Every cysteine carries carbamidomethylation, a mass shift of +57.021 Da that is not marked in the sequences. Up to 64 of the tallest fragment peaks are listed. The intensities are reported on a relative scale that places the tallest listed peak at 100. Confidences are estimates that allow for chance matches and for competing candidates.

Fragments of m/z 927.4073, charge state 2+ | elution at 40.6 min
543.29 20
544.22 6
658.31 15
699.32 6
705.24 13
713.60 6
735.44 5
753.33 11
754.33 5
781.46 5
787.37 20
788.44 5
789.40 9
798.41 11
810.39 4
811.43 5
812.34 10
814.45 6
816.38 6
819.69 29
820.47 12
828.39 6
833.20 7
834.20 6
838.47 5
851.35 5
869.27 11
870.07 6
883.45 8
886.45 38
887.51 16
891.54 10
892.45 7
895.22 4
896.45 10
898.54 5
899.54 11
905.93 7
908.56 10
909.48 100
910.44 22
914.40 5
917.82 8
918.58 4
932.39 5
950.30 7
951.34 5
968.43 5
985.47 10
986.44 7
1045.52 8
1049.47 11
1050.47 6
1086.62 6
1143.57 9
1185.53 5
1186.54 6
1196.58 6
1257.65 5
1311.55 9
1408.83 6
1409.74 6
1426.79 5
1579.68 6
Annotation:
y5	543.29
y6 +D	658.31
y7 +E	787.37
y8 +V	886.45
y9 +V	985.47
y10 +T	1086.62
y11 +G	1143.57
y12 +N	1257.65
y14^2+ +CC	789.40
b7	869.27
b10 +VVE	1196.58
b11 +D	1311.55
b7-18	851.35
b8-18	950.30
b9-18	1049.47
y5 M+1	544.22
y7 M+1	788.44
y8 M+1	887.51
y9 M+1	986.44
Peptide: EFCCNGTVVEDPELGK
Estimated probability: 99%
Could also be: none found
Modified residues: only the fixed ones | Elemental formula: C77H120N20O29S2 | Monoisotopic mass: 1852.7972 Da | Share of listed intensity explained: 33% | Backbone bonds with an ion: 9 of 15 | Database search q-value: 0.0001 | Species: Chlamydomonas reinhardtii | Order not fixed by the main ion series: E1-F2, P12-K16

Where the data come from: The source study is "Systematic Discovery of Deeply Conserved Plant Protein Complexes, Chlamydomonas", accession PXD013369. Source species: Chlamydomonas reinhardtii. Sample details: run type: fraction series; material: whole cells; fraction: 50. Digested with trypsin. The peptide ions were fragmented by CID. The fragment scans are low resolution (about ±0.5 m/z).